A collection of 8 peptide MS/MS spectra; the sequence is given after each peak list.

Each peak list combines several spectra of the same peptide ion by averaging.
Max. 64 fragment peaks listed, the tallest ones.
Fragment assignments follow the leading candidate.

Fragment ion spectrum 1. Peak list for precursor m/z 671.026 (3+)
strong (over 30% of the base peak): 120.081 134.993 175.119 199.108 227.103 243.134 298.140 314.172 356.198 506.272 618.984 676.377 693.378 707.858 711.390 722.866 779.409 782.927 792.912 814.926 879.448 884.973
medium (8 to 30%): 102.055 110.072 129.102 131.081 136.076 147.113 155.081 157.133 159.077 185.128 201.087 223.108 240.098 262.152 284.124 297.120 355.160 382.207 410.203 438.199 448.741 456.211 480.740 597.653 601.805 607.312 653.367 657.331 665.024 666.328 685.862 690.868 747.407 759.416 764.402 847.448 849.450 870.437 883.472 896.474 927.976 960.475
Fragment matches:
y1 +R	175.119
y6	711.390
y6(2+)	356.198
y11(2+)	657.331
y12(2+) +T	707.858
y13(2+) +I	764.402
y14(2+) +G	792.912
y15(2+) +L	849.450
y16(2+) +A	884.973
b2 +LE	243.134
b3 +A	314.172
y6-H2O	693.378
precursor-H2O(3+)	665.024
Imm-E	102.055
Hits: {"LEALGITTLLC[Carbamidomethyl]DPPRADR": "strong"}
Modified residues: carbamidomethylation on C11 | Theoretical neutral mass: 2010.0568 Da | Cleavages seen: 8 of 17

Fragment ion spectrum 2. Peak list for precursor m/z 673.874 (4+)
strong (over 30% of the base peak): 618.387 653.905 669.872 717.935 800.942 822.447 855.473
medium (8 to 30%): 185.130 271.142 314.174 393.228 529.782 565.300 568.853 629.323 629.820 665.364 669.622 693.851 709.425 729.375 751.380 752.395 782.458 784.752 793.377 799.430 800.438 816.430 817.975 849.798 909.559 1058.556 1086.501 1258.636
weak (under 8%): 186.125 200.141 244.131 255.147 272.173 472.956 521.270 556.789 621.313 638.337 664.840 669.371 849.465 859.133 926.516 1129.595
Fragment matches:
y2 +PR	272.173
y8	909.559
y10(2+) +AR	568.853
y11(2+) +V	618.387
y12(2+) +A	653.905
y13(2+) +Q	717.935
y14(2+) +E	782.458
y15(2+) +A	817.975
y21(3+)	784.752
y22(3+) +L	822.447
y23(3+) +V	855.473
b9	1058.556
b9(2+)	529.782
b10 +A	1129.595
b10(2+)	565.300
b11 +E	1258.636
b11(2+)	629.820
b12(2+) +Q	693.851
b13(2+) +A	729.375
y2-NH3	255.147
y13-NH3(2+)	709.425
b9-NH3(2+)	521.270
b10-NH3(2+)	556.789
b11-NH3(2+)	621.313
precursor-H2O(4+)	669.371
precursor-NH3(4+)	669.622
precursor-NH3(4+) 13C	669.872
Hits: {"KVLSREESEAEQAVARPQVTVIPR": "strong"}
Modified residues: none | Theoretical neutral mass: 2691.4668 Da | Cleavages seen: 11 of 23

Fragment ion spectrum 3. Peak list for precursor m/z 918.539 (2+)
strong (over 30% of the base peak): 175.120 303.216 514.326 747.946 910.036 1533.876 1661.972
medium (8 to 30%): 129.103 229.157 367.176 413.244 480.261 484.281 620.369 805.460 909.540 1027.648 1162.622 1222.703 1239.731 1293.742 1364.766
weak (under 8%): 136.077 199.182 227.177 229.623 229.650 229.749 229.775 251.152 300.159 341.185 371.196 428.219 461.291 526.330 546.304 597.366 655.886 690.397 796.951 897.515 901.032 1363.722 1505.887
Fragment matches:
y1 +R	175.120
y2 +K	303.216
y4 +NE	546.304
y8	1027.648
y8(2+)	514.326
y10 +PD	1239.731
y10(2+)	620.369
y11(2+) +A	655.886
y13(2+) +LA	747.946
y14(2+) +D	805.460
b2 +LL	227.177
b5 +DLA	526.330
b6 +A	597.366
b14	1533.876
b15 +K	1661.972
y10-NH3	1222.703
y11-NH3	1293.742
y12-NH3	1364.766
y14-NH3(2+)	796.951
a2	199.182
a14	1505.887
precursor-H2O(2+)	909.540
precursor-NH3(2+)	910.036
int DLA	300.159
int DLAA	371.196
int LDLA	413.244
Hits: {"LLDLAAPDIIVRNEKR": "very strong"}
Modified residues: none | Theoretical neutral mass: 1835.0629 Da | Cleavages seen: 8 of 15

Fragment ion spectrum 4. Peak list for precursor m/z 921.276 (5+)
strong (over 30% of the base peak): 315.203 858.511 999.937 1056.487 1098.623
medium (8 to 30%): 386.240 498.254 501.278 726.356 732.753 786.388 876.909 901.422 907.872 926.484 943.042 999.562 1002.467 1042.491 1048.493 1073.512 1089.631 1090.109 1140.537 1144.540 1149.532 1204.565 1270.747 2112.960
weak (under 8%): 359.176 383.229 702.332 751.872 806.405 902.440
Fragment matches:
y3 +PAK	315.203
y4 +A	386.240
y8	858.511
y12	1270.747
b12(2+)	726.356
b14(2+) +WD	876.909
b16(2+) +MD	999.937
b17(2+) +L	1056.487
b19(2+) +PA	1140.537
b20(2+) +Q	1204.565
b28(3+)	1073.512
y21-NH3(2+)	1089.631
int PTLA	383.229
int PTLAD	498.254
Hits: {"LAWSYQTVHHDLWDMDLPAQPTLADITVNGQKVPVIYAPAK": "strong"}
Modified residues: none | Theoretical neutral mass: 4601.3417 Da | Cleavages seen: 11 of 40

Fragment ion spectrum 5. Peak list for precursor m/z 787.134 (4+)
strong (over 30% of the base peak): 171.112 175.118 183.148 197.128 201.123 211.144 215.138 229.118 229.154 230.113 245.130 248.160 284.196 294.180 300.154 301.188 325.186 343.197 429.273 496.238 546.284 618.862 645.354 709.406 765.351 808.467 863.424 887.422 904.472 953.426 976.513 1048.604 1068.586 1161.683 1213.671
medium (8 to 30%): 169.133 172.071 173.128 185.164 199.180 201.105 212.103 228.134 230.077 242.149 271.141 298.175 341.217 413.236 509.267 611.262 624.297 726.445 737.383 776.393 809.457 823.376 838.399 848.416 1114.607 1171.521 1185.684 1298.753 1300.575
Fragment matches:
y2 +FK	294.180
y4 +SD	496.238
y5 +D	611.262
y7 +NL	838.399
y8 +D	953.426
y10 +FA	1171.521
y11 +E	1300.575
y13(2+) +TK	765.351
b2 +LG	171.112
b3 +I	284.196
Hits: {"LGIVKPWN[Deamidated]STWFAN[Deamidated]TKEFADNLDSDFK": "strong"}
Modified residues: deamidation on N8 and deamidation on N14 | Theoretical neutral mass: 3144.5080 Da | Cleavages seen: 10 of 26

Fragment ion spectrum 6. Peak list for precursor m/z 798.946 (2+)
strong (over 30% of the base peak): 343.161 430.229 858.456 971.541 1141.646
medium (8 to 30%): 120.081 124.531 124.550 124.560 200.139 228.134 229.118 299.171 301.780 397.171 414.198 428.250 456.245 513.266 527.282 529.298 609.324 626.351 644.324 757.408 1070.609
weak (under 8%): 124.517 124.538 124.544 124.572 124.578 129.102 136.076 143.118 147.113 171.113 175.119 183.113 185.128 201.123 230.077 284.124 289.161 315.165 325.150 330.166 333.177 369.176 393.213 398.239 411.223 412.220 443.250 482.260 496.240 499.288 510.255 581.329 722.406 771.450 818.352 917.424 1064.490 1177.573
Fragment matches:
y1 +K	147.113
y3 +GE	333.177
y4 +P	430.229
y5 +V	529.298
y6 +D	644.324
y7 +I	757.408
y8 +T	858.456
y9 +I	971.541
y10 +V	1070.609
y11 +A	1141.646
b2 +LD	229.118
b3 +N	343.161
b4 +I	456.245
b5 +A	527.282
b6 +V	626.351
y1-H2O	129.102
y4-H2O	412.220
b3-H2O	325.150
b5-NH3	510.255
b6-NH3	609.324
b7-NH3	722.406
a2	201.123
a3	315.165
a4	428.250
a5	499.288
int AV-CO	143.118
int AV	171.113
int IA	185.128
int NI-CO	200.139
int NI	228.134
int DN	230.077
int PGE	284.124
int NIA	299.171
int TID	330.166
int DVPG	369.176
int NIAV	398.239
int DNIA	414.198
int ITID	443.250
Hits: {"LDNIAVITIDVPGEK": "very strong"}
Modified residues: none | Theoretical neutral mass: 1595.8770 Da | Cleavages seen: 12 of 14

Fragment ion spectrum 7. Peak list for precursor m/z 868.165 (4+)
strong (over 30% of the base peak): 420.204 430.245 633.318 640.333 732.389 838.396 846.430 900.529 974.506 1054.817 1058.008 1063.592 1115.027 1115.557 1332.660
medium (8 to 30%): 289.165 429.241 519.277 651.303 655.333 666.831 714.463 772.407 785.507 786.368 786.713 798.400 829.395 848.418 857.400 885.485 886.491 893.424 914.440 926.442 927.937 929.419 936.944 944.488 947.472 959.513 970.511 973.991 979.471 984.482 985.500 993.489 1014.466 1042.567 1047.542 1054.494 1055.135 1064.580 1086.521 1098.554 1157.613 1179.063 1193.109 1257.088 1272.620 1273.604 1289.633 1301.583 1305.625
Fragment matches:
y2 +NR	289.165
y3 +M	420.204
y4 +V	519.277
y5 +N	633.318
y6 +V	732.389
b9	944.488
b16(2+)	893.424
b17(2+) +S	936.944
b18(2+) +I	993.489
b19(2+) +E	1058.008
b20(2+) +G	1086.521
b21(2+) +G	1115.027
b22(2+) +Q	1179.063
b22(3+)	786.368
b27(3+)	984.482
b17-H2O(2+)	927.937
b22(3+) 13C	786.713
Hits: {"KTNLAGLMDGYFHHEASIEGGQH[Oxidation]LN[Deamidated]VNVMNR": "strong"}
Modified residues: oxidation on H23 and deamidation on N25 | Theoretical neutral mass: 3468.6303 Da | Cleavages seen: 13 of 30

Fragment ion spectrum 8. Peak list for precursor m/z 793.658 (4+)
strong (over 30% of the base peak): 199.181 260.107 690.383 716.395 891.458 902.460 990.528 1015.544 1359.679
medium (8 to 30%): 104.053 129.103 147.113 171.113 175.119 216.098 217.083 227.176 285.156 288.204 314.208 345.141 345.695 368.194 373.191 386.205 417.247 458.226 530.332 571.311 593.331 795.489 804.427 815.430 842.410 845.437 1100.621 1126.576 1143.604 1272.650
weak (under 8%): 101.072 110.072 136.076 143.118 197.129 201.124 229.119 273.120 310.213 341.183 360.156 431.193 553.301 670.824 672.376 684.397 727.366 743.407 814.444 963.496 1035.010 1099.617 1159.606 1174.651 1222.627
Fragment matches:
y1 +K	147.113
y5	593.331
y6 +P	690.383
y6(2+)	345.695
y7 +N	804.427
y8 +S	891.458
y9 +V	990.528
y11 +AI	1174.651
b2 +LG	171.113
b3 +N	285.156
b4 +T	386.205
b9	963.496
b18(2+)	1035.010
y1-H2O	129.103
y6-H2O	672.376
y12-NH3	1272.650
b4-H2O	368.194
a2	143.118
int GNT	273.120
int PFD	360.156
int PFDA	431.193
Imm-H	110.072
Imm-Y	136.076
Hits: {"LGNTLTEPHFRDEKPFDAIVSNPPYSVK": "strong"}
Modified residues: none | Theoretical neutral mass: 3170.6037 Da | Cleavages seen: 12 of 27

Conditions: The specimen is from Escherichia coli. Fragmentation = HCD.